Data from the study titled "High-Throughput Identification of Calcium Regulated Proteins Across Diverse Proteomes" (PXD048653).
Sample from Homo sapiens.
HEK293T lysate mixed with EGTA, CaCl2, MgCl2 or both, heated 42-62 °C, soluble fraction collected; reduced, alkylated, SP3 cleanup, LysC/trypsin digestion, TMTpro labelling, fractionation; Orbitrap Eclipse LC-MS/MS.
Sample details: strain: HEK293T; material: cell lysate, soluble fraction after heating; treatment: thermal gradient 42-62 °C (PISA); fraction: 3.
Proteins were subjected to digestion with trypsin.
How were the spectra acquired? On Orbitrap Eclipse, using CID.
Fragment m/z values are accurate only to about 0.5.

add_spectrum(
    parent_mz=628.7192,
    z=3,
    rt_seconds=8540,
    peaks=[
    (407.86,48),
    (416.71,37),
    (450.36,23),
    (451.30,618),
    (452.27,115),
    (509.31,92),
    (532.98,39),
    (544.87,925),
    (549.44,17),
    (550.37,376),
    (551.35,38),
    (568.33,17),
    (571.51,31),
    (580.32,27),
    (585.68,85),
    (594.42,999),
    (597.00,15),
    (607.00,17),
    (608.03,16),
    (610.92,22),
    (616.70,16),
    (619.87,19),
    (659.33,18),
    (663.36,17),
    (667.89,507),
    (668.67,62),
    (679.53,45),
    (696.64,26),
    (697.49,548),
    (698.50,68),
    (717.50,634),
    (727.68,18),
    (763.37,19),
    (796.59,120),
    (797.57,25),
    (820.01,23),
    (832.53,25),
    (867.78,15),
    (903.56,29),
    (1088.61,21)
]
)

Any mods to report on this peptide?
Yes: a TMTpro tag on the N-terminus and a TMTpro tag on K12.

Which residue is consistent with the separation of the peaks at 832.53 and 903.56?
Peak-to-peak difference 71.03; matches alanine (A), residue mass 71.04.

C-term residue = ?
K, lysine.

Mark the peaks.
[(451.30, "y1"), (509.31, "b7++"), (544.87, "b8++"), (550.37, "y2"), (551.35, "y2 isotope"), (585.68, "b9-H2O++"), (594.42, "b9++"), (667.89, "b10++"), (679.53, "y3-H2O"), (697.49, "y3"), (698.50, "y3 isotope"), (717.50, "b11++"), (796.59, "y4"), (797.57, "y4 isotope"), (832.53, "b5"), (903.56, "b6"), (1088.61, "b8")]

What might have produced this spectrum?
{"(+304.21)-DIVTVANAVFVK(+304.21)": "99%"}

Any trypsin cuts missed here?
No missed sites.

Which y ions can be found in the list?
y1, y2, y3 and y4.